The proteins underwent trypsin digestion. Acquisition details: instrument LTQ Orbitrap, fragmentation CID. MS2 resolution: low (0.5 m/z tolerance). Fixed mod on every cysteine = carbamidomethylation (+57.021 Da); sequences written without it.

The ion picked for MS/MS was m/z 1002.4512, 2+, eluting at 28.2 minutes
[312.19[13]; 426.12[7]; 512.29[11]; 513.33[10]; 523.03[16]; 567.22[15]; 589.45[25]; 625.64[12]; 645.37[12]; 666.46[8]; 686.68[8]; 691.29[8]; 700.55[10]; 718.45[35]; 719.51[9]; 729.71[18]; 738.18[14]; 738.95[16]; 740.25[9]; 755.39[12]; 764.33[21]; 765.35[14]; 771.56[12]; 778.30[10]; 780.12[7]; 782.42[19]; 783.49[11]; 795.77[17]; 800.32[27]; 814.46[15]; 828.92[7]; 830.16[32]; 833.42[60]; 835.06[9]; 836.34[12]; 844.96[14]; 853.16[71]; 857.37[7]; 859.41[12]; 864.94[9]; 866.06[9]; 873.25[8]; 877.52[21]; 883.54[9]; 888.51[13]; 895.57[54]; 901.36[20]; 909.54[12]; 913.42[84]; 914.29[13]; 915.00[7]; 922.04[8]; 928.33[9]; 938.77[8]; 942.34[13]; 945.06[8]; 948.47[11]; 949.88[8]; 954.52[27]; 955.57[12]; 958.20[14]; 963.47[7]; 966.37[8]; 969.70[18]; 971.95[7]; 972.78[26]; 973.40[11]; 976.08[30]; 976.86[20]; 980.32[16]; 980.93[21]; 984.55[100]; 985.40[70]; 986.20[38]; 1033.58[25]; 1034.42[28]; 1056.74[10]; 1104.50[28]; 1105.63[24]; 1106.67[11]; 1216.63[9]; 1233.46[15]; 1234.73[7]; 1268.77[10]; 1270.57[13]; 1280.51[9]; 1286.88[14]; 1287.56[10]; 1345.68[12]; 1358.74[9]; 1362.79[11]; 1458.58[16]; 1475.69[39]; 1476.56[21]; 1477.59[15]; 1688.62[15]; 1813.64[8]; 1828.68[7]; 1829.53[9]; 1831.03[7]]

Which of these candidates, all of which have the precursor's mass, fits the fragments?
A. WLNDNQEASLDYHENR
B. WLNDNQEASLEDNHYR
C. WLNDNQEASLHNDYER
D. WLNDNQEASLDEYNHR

D
Matches among the b and y ions: 14 for A, 13 for B, 12 for C and 17 for D.

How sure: confident
Annotation: y14++ (853.16), y6 (833.42), y12 (1475.69), y5 (718.45), y9 (1104.50), b8-NH3 (954.52), y4 (589.45), y8 (1033.58), y9 isotope (1105.63), y12 isotope (1476.56), y2 (312.19), b6 (771.56), y15++ (909.54), b8-NH3 isotope (955.57), b4-NH3 (512.29), y5 isotope (719.51), y10-NH3 (1216.63), y3 (426.12)